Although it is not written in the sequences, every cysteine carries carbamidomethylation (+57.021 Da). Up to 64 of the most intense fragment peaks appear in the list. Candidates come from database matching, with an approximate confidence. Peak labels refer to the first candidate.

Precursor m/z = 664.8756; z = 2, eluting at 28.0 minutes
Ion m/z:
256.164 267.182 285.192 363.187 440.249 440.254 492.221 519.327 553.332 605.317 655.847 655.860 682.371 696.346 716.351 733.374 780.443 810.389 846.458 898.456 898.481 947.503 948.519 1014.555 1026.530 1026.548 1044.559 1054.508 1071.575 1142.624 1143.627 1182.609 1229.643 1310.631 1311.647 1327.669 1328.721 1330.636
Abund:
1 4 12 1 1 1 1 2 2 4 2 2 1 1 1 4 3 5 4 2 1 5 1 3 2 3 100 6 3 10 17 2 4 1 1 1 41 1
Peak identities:
y3 +SEK	363.187
y5 +IE	605.317
y6 +Q	733.374
y7 +L	846.458
y8 +T	947.503
y9 +P	1044.559
y10 +V	1143.627
b3 +GKV	285.192
y6-NH3	716.351
y9-H2O	1026.548
b3-H2O	267.182
PTLQ internal	440.249
PTLQI internal	553.332
Sequence: GKVPTLQIESEK (0.99)
Calculated monoisotopic mass: 1327.7347 Da
Precursor error: +1.4 ppm
Explained intensity: 61%
Backbone bonds with an ion: 7 of 11

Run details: The biological material was derived from Chryseobacterium nematophagum. Recorded for this sample: material: culture supernatant (secreted proteins); time: overnight culture; extract: TCA precipitation. The protease here was trypsin. Data were collected on timsTOF HT.